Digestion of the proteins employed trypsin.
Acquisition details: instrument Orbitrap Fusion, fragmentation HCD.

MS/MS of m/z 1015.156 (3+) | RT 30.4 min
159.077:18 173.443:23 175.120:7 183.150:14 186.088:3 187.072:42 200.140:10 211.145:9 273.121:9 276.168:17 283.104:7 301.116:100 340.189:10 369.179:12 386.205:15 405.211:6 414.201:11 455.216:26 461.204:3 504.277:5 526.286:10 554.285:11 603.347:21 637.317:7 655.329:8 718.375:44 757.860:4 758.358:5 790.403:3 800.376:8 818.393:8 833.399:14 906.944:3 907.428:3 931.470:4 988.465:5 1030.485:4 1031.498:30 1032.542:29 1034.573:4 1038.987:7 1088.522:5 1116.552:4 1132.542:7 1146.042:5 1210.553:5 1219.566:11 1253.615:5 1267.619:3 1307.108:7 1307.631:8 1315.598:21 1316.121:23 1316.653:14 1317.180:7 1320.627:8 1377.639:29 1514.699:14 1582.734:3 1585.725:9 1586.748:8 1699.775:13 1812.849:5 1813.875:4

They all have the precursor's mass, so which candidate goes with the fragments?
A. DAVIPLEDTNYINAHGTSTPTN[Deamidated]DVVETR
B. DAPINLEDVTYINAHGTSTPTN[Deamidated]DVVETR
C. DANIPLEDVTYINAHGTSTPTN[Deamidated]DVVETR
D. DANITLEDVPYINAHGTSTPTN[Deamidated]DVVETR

Choose C, DANIPLEDVTYINAHGTSTPTN[Deamidated]DVVETR.

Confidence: confident, 99%
Fragment matches:
159.077 → a_2
175.120 → y_1
183.150 → internal-IP-CO
186.088 → internal-AN
187.072 → b_2
211.145 → internal-IP
273.121 → a_3
276.168 → y_2
283.104 → b_3-H2O
301.116 → b_3
340.189 → internal-PLE
386.205 → a_4
405.211 → y_3
414.201 → b_4
455.216 → internal-PLED
504.277 → y_4
554.285 → internal-PLEDV
603.347 → y_5
655.329 → internal-PLEDVT
718.375 → y_6
757.860 → y_14²⁺
758.358 → y_14²⁺ iso1
833.399 → y_7
906.944 → y_17²⁺
988.465 → y_18²⁺
1030.485 → y_19-NH3²⁺
1031.498 → y_9
1038.987 → y_19²⁺
1088.522 → y_20²⁺
1132.542 → y_10
1146.042 → y_21²⁺
1210.553 → y_22²⁺
1219.566 → y_11
1307.108 → y_24-NH3²⁺
1320.627 → y_12
1377.639 → y_13
1514.699 → y_14
1585.725 → y_15
1699.775 → y_16
1812.849 → y_17